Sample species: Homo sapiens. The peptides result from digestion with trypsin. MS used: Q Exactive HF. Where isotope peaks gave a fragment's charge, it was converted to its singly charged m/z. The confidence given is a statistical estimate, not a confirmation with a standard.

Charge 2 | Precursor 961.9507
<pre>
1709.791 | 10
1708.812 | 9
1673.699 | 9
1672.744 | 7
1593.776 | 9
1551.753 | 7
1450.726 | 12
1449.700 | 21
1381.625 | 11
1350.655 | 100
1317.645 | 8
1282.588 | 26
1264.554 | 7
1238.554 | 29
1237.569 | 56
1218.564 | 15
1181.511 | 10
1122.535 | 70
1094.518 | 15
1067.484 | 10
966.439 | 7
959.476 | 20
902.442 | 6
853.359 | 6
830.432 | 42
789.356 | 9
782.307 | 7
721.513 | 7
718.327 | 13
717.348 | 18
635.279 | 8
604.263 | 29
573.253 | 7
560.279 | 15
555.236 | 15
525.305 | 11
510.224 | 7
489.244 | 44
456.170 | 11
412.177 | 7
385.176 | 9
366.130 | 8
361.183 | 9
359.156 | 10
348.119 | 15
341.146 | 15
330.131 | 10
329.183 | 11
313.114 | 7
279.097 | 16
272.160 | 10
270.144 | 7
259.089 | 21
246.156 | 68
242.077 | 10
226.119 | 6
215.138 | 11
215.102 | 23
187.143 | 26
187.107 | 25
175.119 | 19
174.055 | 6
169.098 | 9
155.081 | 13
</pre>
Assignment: AE(me)DGSVIDYELIDQDAR
Conf.: 90%
Formula: C81H127N21O33
Mass error: -1.9 ppm
Measured neutral mass: 1921.887 Da
Matched peaks: 175.119: y_1, 246.156: y_2, 361.183: y_3, 489.244: y_4, 604.263: y_5, 717.348: y_6, 830.432: y_7, 959.476: y_8, 1122.535: y_9, 1237.569: y_10, 1350.655: y_11, 1449.700: y_12, 1593.776: y_14, 1708.812: y_15, 215.102: b_2, 330.131: b_3, 573.253: b_6, 456.170: b_5-H2O, 555.236: b_6-H2O, 187.107: a_2, 279.097: DY internal, 359.156: DGSV internal